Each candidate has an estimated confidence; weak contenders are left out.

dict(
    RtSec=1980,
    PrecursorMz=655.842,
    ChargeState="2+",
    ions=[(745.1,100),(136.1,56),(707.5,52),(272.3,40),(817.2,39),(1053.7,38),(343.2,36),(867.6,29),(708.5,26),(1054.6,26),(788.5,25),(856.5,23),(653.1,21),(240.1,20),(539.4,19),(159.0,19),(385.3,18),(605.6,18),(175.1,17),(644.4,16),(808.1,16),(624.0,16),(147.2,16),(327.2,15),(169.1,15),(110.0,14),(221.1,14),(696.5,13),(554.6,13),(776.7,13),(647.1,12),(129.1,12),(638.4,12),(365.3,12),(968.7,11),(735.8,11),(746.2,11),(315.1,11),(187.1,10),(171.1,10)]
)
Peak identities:
ion	m/z
y1	147.2
y3	343.2
y5	539.4
y7	707.5
y8	867.6
y10	1053.7
b2	159.0
y1-H2O	129.1
b3-H2O	240.1
parent-H2O^2	647.1
y7 M+1	708.5
y10 M+1	1054.6
Leading candidate: ASVGEC(+57.02)PAPVPVK, 0.99
Elemental formula: C57H95N15O18S
Calculated monoisotopic mass: 1309.6700 Da
Intensity explained: 34%
Cleavages seen: 7 of 12
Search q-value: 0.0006
Neutral mass: 1309.669 Da
Order taken from the database: A1-S2, G4-E5, P7-A8, P9-V10, P11-V12

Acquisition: The protein sample was treated with trypsin for digestion. Data were collected on Orbitrap Eclipse. Expect fragment mass errors of up to 0.5 m/z.